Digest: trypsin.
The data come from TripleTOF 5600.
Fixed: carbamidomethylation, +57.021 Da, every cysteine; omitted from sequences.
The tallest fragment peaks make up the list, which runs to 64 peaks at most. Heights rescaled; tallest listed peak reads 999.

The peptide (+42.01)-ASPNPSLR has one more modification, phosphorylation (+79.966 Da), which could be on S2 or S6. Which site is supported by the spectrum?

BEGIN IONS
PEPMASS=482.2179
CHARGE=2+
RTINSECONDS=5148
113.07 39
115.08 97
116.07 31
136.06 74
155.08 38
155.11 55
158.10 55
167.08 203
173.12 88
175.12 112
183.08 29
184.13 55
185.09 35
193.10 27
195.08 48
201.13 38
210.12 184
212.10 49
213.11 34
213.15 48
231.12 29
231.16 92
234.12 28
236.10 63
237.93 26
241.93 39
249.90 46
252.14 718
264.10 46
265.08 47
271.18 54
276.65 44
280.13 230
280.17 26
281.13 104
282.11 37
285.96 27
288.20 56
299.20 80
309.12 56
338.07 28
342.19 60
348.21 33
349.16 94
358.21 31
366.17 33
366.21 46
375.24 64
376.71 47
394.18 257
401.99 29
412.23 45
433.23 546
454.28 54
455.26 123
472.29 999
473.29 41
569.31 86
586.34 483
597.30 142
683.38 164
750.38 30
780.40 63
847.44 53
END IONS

Modified at S2: (+42.01)-AS(+79.97)PNPSLR. Compatible with y4 at 472.29, y5 at 586.34 and y6 at 683.38: S2. Not compatible: S6.

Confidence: 0.99
Annotation:
* 472.29 = y4
* 433.23 = p-H3PO4++
* 586.34 = y5
* 394.18 = b4-H3PO4
* 280.13 = b3-H3PO4
* 167.08 = int. PS-H2O
* 683.38 = y6
* 455.26 = y4-NH3
* 175.12 = y1
* 569.31 = y5-NH3
* 375.24 = y3
* 342.19 = y6++
* 288.20 = y2
* 271.18 = y2-NH3
* 454.28 = y4-H2O
* 212.10 = int. PN
* 376.71 = y7-H3PO4++
* 185.09 = int. PS
* 358.21 = y3-NH3
* 183.08 = b2-H3PO4